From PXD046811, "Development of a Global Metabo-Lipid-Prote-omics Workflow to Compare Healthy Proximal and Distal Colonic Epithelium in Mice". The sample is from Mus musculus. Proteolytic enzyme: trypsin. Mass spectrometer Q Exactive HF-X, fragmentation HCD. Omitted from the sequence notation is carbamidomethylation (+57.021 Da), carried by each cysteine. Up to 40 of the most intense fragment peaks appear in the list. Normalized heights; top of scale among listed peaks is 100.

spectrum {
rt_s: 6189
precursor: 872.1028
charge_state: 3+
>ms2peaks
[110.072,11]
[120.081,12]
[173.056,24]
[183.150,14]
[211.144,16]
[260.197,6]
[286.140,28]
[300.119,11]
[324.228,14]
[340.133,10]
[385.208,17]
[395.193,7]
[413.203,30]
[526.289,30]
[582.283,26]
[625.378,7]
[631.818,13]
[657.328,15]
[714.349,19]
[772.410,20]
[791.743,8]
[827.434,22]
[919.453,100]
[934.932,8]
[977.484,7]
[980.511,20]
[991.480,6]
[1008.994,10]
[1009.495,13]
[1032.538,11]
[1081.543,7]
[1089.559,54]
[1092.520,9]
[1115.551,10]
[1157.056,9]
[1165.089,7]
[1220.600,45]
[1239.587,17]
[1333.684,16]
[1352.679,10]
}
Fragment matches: imm. H at 110.07, imm. F at 120.08, b1 at 173.06, y2 at 260.20, b2 at 286.14, b3 at 385.21, b10++ at 582.28, b11++ at 631.82, y9 at 977.48, y18++ at 1008.99, y18++ 13C at 1009.50, y10 at 1092.52, y20++ at 1115.55, y21++ at 1165.09, y11 at 1239.59, y12 at 1352.68
Best match: [Carbamyl]-EIVNVGHSFHVIFDDSSNQSVLK (prob. 40%)
Observed mass: 2613.287 Da